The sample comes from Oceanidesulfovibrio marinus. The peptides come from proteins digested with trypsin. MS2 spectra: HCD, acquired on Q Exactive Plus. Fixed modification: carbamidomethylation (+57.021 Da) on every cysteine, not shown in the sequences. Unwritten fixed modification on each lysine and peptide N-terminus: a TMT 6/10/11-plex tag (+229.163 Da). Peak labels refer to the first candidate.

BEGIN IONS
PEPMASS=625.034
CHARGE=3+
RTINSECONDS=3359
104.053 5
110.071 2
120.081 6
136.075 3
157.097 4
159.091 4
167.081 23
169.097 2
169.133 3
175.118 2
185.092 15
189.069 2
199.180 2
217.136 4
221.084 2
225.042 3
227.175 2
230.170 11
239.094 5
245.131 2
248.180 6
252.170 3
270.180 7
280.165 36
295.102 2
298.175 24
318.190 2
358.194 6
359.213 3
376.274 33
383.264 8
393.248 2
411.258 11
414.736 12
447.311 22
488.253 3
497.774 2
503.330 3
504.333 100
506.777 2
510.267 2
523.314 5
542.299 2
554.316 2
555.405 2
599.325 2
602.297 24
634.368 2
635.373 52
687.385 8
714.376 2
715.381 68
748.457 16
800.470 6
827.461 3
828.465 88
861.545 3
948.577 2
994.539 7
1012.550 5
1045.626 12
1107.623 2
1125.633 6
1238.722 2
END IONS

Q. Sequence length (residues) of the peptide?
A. It has 13 residues.

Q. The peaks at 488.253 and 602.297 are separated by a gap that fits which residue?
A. Gap of 114.044 observed, consistent with residue mass 114.043 for asparagine (N).

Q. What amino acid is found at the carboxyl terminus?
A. Lysine, i.e. K.

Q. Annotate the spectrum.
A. 376.274 -> y(1) +K, 447.311 -> y(2) +A, 504.333 -> y(3) +G, 635.373 -> y(4) +M, 318.190 -> y(4)²⁺, 748.457 -> y(5) +L, 861.545 -> y(6) +L, 948.577 -> y(7) +S, 1045.626 -> y(8) +P, 523.314 -> y(8)²⁺, 359.213 -> b(1) +E, 488.253 -> b(2) +E, 602.297 -> b(3) +N, 715.381 -> b(4) +L, 828.465 -> b(5) +I, 1012.550 -> b(7) +PS, 1125.633 -> b(8) +L, 1238.722 -> b(9) +L, 994.539 -> b(7)-H2O, 1107.623 -> b(8)-H2O, 687.385 -> a(4), 800.470 -> a(5), 157.097 -> internal-PS-CO, 167.081 -> internal-PS-H2O, 185.092 -> internal-PS, 189.069 -> internal-MG, 199.180 -> internal-LI-CO, 217.136 -> internal-LM-CO, 227.175 -> internal-LI, 245.131 -> internal-LM, 280.165 -> internal-IPS-H2O, 298.175 -> internal-IPS, 411.258 -> internal-LIPS, 542.299 -> internal-PSLLM, 104.053 -> imm M, 230.170 -> whole tag

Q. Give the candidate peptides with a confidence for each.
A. EENLIPSLLMGAK, probability 99%

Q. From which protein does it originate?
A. Dihydrodipicolinate synthase family protein (E8L03_00905, A0ABX6NAF6), residues 192 to 204.